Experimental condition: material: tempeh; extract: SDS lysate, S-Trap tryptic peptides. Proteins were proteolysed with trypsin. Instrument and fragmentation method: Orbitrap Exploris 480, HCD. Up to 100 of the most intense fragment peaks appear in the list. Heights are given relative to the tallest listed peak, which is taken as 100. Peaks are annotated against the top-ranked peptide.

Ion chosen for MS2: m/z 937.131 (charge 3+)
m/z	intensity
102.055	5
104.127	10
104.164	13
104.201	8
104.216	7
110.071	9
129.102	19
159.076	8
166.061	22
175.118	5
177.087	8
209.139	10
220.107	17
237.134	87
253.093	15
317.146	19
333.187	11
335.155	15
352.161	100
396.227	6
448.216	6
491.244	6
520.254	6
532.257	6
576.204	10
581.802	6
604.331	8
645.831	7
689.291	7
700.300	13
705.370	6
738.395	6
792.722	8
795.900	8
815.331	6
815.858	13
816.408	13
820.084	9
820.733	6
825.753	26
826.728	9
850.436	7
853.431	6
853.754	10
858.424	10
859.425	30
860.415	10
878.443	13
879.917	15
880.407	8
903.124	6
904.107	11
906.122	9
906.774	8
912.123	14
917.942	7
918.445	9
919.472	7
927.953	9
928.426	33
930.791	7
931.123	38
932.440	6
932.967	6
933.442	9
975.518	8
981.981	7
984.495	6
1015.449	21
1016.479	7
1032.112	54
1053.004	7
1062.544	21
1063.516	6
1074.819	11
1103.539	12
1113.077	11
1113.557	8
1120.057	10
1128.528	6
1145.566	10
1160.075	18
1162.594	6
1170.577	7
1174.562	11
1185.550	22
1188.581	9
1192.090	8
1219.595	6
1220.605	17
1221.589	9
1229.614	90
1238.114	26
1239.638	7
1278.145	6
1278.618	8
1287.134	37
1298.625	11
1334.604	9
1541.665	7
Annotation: y2 177.09 | y4 335.16 | y6 491.24 | y7 604.33 | y10 975.52 | y12 1219.60 | y13 1334.60 | y22++ 1053.00 | y24++ 1145.57 | y26++ 1229.61 | y27++ 1287.13 | y27+++ 858.42 | y28+++ 904.11 | b2 237.13 | b3 352.16 | b5 520.25 | b7 705.37 | b12 1162.59 | b12++ 581.80 | b14++ 645.83 | b16++ 738.40 | b17++ 795.90 | b18++ 860.42 | b19++ 917.94 | b20++ 981.98 | b22++ 1103.54 | b23++ 1160.08 | b24++ 1188.58 | b25++ 1238.11 | y2-H2O 159.08 | y4-H2O 317.15 | y26-H2O++ 1220.61 | y27-H2O++ 1278.15 | y27-NH3++ 1278.62 | a2 209.14 | precursor-H2O+++ 931.12 | int HD 253.09 | imm E 102.06 | imm H 110.07 | b19++ 13C 918.45
Candidate sequences:
1) VHDPAGKGGPVFGAGKDEDKQDLGVTGTG: 0.99
Molecular formula: C120H189N35O43 | Monoisotopic mass: 2808.3678 Da | Intensity explained: 50% | Bonds covered: 17 of 28 | Precursor neutral mass: 2808.371 Da